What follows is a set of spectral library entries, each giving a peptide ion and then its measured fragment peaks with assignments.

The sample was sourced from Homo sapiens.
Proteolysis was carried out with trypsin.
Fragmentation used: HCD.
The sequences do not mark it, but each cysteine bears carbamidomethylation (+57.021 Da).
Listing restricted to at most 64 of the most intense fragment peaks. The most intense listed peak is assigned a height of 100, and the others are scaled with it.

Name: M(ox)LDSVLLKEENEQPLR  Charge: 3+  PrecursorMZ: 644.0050
• 110.072=3
• 120.082=5
• 129.103=9
• 147.113=3
• 169.134=11
• 175.120=8 [y1]
• 185.166=6 [internal VL-CO]
• 197.129=4 [b2-CH4SO]
• 209.105=5
• 213.161=3 [internal VL]
• 233.133=59 [a2]
• 242.186=2 [internal LK]
• 244.097=3
• 261.128=29 [b2]
• 284.125=4 [internal DSV-H2O]
• 302.135=4 [internal DSV]
• 312.157=3 [b3-CH4SO]
• 376.155=18 [b3]
• 385.257=28 [y3]
• 415.222=5 [internal LDSV]
• 445.175=2 [b4-H2O]
• 463.186=5 [b4]
• 513.316=12 [y4]
• 529.292=9
• 544.243=5 [b5-H2O]
• 562.256=4 [b5]
• 571.796=21 [y9++]
• 587.808=3 [b10++]
• 598.321=3
• 598.654=4
• 611.336=3
• 616.665=7
• 617.002=10
• 622.673=82 [p-CH4SO+++]
• 628.338=20 [y10++]
• 632.325=3
• 632.993=2
• 638.003=11 [p-H2O+++]
• 638.334=23 [p-NH3+++]
• 642.361=6 [y5]
• 675.342=5 [b6]
• 676.359=3
• 684.881=38 [y11++]
• 709.352=3 [b12++]
• 724.421=3
• 734.414=14 [y12++]
• 756.404=12 [y6]
• 769.421=3 [y13-NH3++]
• 777.931=39 [y13++]
• 786.372=3
• 788.425=3 [b7]
• 813.118=3
• 813.617=3
• 826.440=6 [y14-H2O++]
• 826.936=8 [y14-NH3++]
• 835.444=100 [y14++]
• 885.445=8 [y7]
• 891.990=14 [y15++]
• 892.488=19 [y15++ iso1]
• 896.980=11
• 1014.489=15 [y8]
• 1079.614=4
• 1142.580=8 [y9]
• 1255.671=4 [y10]
Confidence: 99%

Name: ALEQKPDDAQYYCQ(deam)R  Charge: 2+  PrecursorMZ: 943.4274
• 185.129=10 [b2]
• 210.868=1
• 239.150=4
• 240.097=6 [internal EQ-H2O]
• 240.133=12
• 257.160=2 [internal QK]
• 258.108=7 [internal EQ]
• 265.117=3
• 293.113=9
• 314.171=8 [b3]
• 330.060=2
• 331.196=3
• 332.358=2
• 369.176=3
• 375.235=3
• 406.197=3
• 442.230=10 [b4]
• 464.195=2 [y3]
• 491.892=2
• 566.241=2
• 572.293=2
• 581.719=2
• 586.287=3
• 599.351=2
• 600.263=2
• 617.358=3
• 627.255=3 [y4]
• 669.343=2
• 678.869=2
• 696.865=29
• 701.318=2
• 718.340=10
• 722.810=9 [y11++]
• 752.378=3
• 753.287=2
• 754.426=3
• 771.287=2
• 776.841=2
• 785.356=3
• 786.844=3 [y12++]
• 790.316=3 [y5]
• 802.818=4
• 811.816=17
• 897.432=3 [b8]
• 917.392=14
• 918.381=3 [y6]
• 934.923=7
• 989.416=18 [y7]
• 1030.482=4
• 1104.437=8 [y8]
• 1126.497=3
• 1127.549=2
• 1219.461=3 [y9]
• 1315.498=3
• 1316.520=100 [y10]
• 1393.691=7
• 1435.670=17
• 1444.613=8 [y11]
• 1445.655=3
• 1492.569=2
• 1919.226=3
Confidence: 99%

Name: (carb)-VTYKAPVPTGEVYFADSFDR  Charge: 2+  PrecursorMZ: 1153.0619
• 129.102=43
• 136.075=27 [imm Y]
• 143.081=9 [b1]
• 155.117=4
• 169.097=2 [internal AP]
• 169.133=3
• 175.119=15 [y1]
• 182.128=2
• 183.112=3
• 201.123=2
• 226.118=16 [b2-H2O]
• 228.134=2
• 237.123=5 [internal TY-CO]
• 244.129=36 [b2]
• 265.118=3 [internal TY]
• 268.165=3 [internal APV]
• 292.165=30 [internal YK]
• 346.175=5
• 351.239=3
• 361.186=4
• 363.202=5 [internal YKA]
• 379.197=3 [a3]
• 385.170=3 [internal PTGE]
• 389.181=21 [b3-H2O]
• 393.212=10 [internal TYK]
• 396.259=5 [internal KAPV]
• 407.191=8 [b3]
• 446.239=3
• 464.249=11 [internal TYKA]
• 484.238=5 [internal PTGEV]
• 492.280=3
• 524.245=31 [y4]
• 545.306=7
• 559.322=3
• 563.317=13
• 571.284=2
• 581.291=2 [internal PVPTGE]
• 588.313=13 [b5-H2O]
• 589.293=7 [b5-NH3]
• 606.323=26 [b5]
• 639.270=4 [y5]
• 647.302=3 [internal PTGEVY]
• 660.371=4
• 703.376=3 [b6]
• 710.310=4 [y6]
• 752.340=5 [y13++]
• 794.371=2
• 857.376=5 [y7]
• 949.963=3 [y17++]
• 1020.439=7 [y8]
• 1119.503=5 [y9]
• 1305.572=7 [y11]
• 1329.549=3
• 1406.615=4 [y12]
• 1486.653=4 [y13-NH3]
• 1503.671=56 [y13]
• 1525.688=3
• 1602.738=5 [y14]
• 1681.785=3 [y15-H2O]
• 1682.776=4 [y15-NH3]
• 1699.791=100 [y15]
• 1752.805=4 [y16-H2O]
• 1770.829=35 [y16]
• 1898.924=4 [y17]
Confidence: 99%